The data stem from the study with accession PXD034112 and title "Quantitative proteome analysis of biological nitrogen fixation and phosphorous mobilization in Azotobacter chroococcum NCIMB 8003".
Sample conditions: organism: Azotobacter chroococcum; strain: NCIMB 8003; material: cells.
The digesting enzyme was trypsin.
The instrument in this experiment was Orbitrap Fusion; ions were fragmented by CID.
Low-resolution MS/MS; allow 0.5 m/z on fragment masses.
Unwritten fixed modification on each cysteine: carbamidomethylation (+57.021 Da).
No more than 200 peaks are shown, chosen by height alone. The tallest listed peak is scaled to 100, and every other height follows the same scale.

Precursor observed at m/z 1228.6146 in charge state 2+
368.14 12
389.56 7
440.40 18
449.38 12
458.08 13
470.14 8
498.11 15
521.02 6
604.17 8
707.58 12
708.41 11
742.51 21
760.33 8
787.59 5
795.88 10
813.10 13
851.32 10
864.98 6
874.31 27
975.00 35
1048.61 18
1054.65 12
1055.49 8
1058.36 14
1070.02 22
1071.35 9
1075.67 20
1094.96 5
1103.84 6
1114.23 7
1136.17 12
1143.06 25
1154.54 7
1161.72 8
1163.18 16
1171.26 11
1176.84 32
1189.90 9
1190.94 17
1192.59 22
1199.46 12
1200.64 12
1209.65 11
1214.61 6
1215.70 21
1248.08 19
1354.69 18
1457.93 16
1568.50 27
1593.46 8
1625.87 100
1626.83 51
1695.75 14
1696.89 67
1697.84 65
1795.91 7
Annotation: 604.17 = y6, 760.33 = b8, 874.31 = y9, 1154.54 = b13-NH3, 1457.93 = y16, 1625.87 = y18, 1626.83 = y18 isotope, 1696.89 = y19, 1697.84 = y19 isotope, 1795.91 = y20
Proposed peptide: ESASSQAVAPAATAPAATAQADEAAAK
Estimated probability: 90%
Formula: C101H166N30O41
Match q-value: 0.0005
Precursor neutral mass: 2455.215 Da
Residues the ladder does not order: E1-A7, P10-A11, A12-T18, A19-A21, D22-K27